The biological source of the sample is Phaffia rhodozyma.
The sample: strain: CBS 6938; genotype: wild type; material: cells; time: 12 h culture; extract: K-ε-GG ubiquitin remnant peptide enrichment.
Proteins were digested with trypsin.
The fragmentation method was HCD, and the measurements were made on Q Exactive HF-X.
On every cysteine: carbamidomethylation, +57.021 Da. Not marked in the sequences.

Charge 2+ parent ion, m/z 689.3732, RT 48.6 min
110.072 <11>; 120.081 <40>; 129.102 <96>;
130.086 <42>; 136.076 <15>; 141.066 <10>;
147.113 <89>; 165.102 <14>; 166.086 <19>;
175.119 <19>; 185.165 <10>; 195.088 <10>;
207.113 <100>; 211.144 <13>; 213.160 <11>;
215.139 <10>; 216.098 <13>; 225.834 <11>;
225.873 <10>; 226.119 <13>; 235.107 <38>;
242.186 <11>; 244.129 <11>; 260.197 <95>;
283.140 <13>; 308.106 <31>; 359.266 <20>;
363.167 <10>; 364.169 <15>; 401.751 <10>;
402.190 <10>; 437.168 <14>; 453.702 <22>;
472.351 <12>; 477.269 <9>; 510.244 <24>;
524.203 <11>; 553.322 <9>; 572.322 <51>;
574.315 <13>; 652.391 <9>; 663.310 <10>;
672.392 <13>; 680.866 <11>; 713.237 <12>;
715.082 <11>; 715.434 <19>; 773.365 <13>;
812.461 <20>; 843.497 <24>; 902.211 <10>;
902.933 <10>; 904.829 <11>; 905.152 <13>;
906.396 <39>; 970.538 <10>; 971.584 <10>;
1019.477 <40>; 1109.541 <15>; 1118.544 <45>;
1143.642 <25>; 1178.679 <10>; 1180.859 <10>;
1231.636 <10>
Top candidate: SFGDKQNELVIK
Reliability: secure
Mods: none | Formula: C61H100N16O20 | Theoretical neutral mass: 1376.7300 Da | Precursor error: +1.4 ppm | Backbone bonds with an ion: 8 of 11 | Species: Phaffia rhodozyma | Measured neutral mass: 1376.732 Da | Residues the ladder does not order: S1-F2, G3-D4, N7-E8
Ion assignments: 120.08 (Imm-F), 129.10 (y1-18), 130.09 (y1-17), 147.11 (y1), 185.17 (internal LV-28), 207.11 (a2), 213.16 (internal LV), 235.11 (b2), 242.19 (y2-18), 244.13 (internal DK), 260.20 (y2), 359.27 (y3), 453.70 (b8^2+), 472.35 (y4), 510.24 (b9^2+), 572.32 (y10^2+), 663.31 (b6), 680.87 (prec-17^2+), 715.43 (y6), 843.50 (y7), 906.40 (b8), 971.58 (y8), 1019.48 (b9), 1118.54 (b10), 1143.64 (y10), 1231.64 (b11)